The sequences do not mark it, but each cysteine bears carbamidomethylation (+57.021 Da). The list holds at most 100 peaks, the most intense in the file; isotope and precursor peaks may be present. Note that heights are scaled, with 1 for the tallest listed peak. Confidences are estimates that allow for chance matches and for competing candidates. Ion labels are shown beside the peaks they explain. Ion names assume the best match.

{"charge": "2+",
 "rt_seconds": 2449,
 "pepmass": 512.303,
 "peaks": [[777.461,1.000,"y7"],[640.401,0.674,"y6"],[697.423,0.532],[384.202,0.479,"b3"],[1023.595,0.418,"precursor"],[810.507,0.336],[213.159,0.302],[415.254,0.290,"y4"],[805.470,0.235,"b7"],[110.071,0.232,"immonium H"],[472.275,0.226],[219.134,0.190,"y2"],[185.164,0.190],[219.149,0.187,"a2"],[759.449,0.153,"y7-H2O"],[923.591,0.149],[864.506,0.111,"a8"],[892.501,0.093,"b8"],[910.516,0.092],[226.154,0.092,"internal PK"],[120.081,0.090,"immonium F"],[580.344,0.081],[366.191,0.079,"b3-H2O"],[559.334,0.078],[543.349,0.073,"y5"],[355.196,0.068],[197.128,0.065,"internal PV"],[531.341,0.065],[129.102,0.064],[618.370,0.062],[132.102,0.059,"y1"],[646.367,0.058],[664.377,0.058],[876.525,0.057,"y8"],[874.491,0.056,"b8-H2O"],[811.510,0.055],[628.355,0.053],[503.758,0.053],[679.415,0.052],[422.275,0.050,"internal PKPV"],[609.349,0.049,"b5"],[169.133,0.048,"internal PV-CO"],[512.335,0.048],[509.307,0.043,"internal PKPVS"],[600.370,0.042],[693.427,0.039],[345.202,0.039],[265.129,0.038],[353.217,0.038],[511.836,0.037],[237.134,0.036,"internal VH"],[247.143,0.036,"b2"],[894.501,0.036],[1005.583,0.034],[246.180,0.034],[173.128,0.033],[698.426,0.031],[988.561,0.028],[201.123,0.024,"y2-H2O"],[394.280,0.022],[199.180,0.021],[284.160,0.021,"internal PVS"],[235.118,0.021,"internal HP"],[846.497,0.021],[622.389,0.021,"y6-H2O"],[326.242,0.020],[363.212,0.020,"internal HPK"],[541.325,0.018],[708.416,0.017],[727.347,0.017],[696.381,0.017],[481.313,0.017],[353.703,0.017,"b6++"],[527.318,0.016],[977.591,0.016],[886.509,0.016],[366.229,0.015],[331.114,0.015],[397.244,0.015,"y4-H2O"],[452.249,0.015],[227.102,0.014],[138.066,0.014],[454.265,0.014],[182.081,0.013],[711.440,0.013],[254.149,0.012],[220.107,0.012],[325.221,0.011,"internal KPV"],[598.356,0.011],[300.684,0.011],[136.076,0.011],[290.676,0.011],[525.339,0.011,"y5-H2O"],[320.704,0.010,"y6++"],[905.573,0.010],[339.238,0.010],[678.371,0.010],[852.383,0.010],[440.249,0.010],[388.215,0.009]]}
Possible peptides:
  FVHPKPVSL - 99%
Elemental formula: C50H78N12O11 | Theoretical neutral mass: 1022.5913 Da | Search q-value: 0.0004 | From protein: MLX-interacting protein (MLXIP, Q9HAP2) | Protein positions: 538-546 | Measured neutral mass: 1022.591 Da

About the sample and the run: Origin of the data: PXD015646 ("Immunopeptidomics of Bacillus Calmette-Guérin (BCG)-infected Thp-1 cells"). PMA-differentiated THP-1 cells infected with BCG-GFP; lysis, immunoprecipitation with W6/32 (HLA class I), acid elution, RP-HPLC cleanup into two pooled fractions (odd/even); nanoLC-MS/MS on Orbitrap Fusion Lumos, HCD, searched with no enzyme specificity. Enzyme field: none; sample not digested. Mass spectrometer: Orbitrap Fusion Lumos.